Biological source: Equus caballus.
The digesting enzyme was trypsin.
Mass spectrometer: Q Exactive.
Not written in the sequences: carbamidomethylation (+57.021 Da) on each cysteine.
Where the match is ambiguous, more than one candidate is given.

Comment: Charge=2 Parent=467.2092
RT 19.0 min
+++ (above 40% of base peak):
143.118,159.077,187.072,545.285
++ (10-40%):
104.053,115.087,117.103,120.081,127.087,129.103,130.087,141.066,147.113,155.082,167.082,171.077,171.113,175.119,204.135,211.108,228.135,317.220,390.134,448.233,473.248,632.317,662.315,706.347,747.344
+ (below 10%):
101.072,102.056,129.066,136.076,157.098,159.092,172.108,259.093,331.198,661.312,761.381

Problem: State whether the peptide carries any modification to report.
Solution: Modifications to report: none.

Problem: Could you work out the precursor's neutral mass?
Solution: With 1.00728 as the proton mass, (m/z − 1.00728) × 2 = 932.404 Da.

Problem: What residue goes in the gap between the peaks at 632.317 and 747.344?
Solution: Peak-to-peak difference 115.027; matches aspartate (D), residue mass 115.027.

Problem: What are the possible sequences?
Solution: DADSPSWR - 99%

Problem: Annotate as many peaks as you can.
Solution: [(175.119, "y1"), (448.233, "y3"), (545.285, "y4"), (632.317, "y5"), (747.344, "y6"), (187.072, "b2"), (159.077, "a2"), (159.092, "W immonium")]

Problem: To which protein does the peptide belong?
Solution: Unconventional myosin-Ic (MYO1C, A0A9L0RPC6), residues 431 to 438.

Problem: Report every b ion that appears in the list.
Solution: b2.